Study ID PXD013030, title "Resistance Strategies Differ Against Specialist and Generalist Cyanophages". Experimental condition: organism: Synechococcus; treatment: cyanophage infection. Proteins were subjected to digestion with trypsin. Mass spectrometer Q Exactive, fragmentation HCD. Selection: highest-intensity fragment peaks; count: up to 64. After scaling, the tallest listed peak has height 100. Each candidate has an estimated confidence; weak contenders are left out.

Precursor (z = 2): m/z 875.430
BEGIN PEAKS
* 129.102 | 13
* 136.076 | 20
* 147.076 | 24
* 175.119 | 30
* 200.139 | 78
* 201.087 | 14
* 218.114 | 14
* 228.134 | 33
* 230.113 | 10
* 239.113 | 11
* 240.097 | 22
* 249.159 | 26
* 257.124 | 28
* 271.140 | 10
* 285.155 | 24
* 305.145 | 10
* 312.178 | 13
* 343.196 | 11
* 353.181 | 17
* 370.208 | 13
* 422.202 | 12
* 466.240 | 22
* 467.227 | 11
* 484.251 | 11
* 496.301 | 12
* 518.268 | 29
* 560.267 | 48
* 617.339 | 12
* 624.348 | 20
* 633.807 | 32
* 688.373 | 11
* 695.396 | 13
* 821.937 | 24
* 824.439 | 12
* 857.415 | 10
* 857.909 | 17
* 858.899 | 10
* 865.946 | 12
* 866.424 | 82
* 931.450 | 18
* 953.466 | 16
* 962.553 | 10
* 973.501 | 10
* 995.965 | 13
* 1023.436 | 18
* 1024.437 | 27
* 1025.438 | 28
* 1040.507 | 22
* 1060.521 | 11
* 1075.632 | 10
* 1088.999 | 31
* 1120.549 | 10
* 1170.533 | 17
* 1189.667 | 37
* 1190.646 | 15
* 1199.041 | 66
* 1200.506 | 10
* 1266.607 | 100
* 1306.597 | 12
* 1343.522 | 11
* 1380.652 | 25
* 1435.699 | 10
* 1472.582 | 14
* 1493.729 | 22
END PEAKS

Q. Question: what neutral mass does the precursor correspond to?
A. Evaluating 2 × (m/z − 1.00728) gives 1748.845 Da.

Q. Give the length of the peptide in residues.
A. It has 15 residues.

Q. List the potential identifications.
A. QQLNPESEEAQALHR
How sure: 99%

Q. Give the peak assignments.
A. 1266.61 is y11; 866.42 is parent-H2O²⁺; 633.81 is y11²⁺; 175.12 is y1; 257.12 is b2; 1380.65 is y12; 240.10 is b2-NH3; 466.24 is b4-H2O; 1493.73 is y13; 1040.51 is y9; 353.18 is b3-NH3; 370.21 is b3; 695.40 is y6; 312.18 is y2; 496.30 is y4; 824.44 is y7; 484.25 is b4; 239.11 is b2-H2O; 467.23 is b4-NH3; 271.14 is internal AQA

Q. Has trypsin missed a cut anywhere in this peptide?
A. The peptide contains none.